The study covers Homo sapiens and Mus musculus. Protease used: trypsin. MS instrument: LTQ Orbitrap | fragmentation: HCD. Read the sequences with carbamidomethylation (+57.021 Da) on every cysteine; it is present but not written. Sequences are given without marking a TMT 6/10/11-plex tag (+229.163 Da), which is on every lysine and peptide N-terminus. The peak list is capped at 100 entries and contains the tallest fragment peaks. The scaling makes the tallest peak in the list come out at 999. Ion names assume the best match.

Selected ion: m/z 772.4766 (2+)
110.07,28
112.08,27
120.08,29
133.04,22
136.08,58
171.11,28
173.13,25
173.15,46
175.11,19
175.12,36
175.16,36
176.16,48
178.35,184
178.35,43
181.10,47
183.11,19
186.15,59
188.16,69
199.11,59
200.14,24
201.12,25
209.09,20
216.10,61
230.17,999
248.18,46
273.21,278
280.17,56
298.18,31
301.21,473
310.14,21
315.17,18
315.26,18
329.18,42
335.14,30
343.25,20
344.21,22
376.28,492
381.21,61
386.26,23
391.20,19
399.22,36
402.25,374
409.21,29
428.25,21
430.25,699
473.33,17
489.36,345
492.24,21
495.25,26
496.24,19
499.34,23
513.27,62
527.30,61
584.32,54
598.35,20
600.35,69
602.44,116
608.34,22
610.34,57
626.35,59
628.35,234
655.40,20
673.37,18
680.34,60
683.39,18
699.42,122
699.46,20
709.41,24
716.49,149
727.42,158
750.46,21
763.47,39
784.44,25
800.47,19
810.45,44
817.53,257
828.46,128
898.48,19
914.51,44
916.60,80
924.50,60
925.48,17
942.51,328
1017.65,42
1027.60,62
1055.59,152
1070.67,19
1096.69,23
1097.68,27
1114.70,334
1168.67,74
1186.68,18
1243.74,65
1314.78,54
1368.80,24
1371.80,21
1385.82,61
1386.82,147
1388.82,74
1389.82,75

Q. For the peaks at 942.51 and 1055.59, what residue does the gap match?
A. The peaks are 113.08 apart, matching leucine or isoleucine (L/I) with residue mass 113.08.

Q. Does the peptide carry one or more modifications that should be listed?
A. No modifications to list.

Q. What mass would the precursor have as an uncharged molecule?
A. 1542.939 Da, obtained as 2 × (m/z − 1.00728).

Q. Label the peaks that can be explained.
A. internal PT-CO 171.11, internal TV-CO 173.13, internal PT-H2O 181.10, internal TV-H2O 183.11, internal PT 199.11, internal TV 201.12, internal TN 216.10, cleaved tag 230.17, a1 273.21, internal PTV-H2O 280.17, internal PTV 298.18, b1 301.21, internal VTN 315.17, internal TNI 329.18, y1 376.28, internal PTVT 399.22, a2 402.25, internal VTNI 428.25, b2 430.25, y2 489.36, internal PTVTN 513.27, b3 527.30, a4 600.35, y3 602.44, b4-H2O 610.34, internal PTVTNI 626.35, b4 628.35, a5 699.42, y4-NH3 699.46, b5-H2O 709.41, y4 716.49, b5 727.42, precursor-H2O 2+ 763.47, a6 800.47, b6-H2O 810.45, y5 817.53, b6 828.46, a7 914.51, y6 916.60, b7-H2O 924.50, b7-NH3 925.48, b7 942.51, y7 1017.65, a8 1027.60, b8 1055.59, y8-H2O 1096.69, y8-NH3 1097.68, y8 1114.70, b9 1168.67, y9 1243.74

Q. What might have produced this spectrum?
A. AEPTVTNILK
Estimated confidence: confident, 99%

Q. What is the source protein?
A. Mediator of RNA polymerase II transcription subunit 24 (MED24, O75448, Homo sapiens), residues 413 to 422; it is shared, with other genes numbering 1.

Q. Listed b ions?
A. b1, b2, b3, b4, b5, b6, b7, b8 and b9.

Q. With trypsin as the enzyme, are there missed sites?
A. No site was missed.